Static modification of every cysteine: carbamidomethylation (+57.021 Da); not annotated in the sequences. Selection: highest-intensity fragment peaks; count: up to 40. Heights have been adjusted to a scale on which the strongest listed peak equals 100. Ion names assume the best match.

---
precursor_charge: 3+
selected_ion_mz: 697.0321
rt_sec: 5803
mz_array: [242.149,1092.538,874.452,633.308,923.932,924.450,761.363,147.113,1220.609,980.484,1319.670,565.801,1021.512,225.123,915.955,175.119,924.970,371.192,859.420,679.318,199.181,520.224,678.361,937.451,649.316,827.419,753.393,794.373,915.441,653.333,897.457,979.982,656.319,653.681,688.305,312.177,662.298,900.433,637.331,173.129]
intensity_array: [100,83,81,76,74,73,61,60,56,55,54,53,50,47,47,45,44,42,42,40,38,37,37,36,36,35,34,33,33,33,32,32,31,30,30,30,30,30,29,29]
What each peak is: 147.113 -> y1 +K; 520.224 -> y4 +DEE; 633.308 -> y5 +L; 761.363 -> y6 +Q; 874.452 -> y7 +L; 1021.512 -> y8 +F; 1092.538 -> y9 +A; 1220.609 -> y10 +Q; 1319.670 -> y11 +V; 242.149 -> b2 +IQ; 371.192 -> b3 +E; 915.955 -> y16-NH3²⁺; 979.982 -> y17-NH3²⁺; 225.123 -> b2-NH3; 980.484 -> y17-NH3²⁺ M+1
Match: IQEVDGKVQAFLQLDEEK
How sure: confident, 99%
Molecular formula: C92H149N23O32
Monoisotopic mass: 2088.0739 Da
Error: +0.3 ppm
Source protein: Glutamyl-tRNA(Gln) amidotransferase subunit A (gatA, A0ABM5LTF3)
Protein's organism: Bacillus atrophaeus
Stretches of unproven order: I1-Q2, V4-K7, D15-E17

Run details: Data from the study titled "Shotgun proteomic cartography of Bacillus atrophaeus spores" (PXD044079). Species sampled: Bacillus atrophaeus ATCC 9372. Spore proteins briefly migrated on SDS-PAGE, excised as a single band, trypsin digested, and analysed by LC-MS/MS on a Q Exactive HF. Conditions of this sample: strain: ATCC 9372; material: spores; extract: SDS-PAGE single band, trypsin digest. Enzymatic digestion was performed using trypsin. Measured on Q Exactive HF.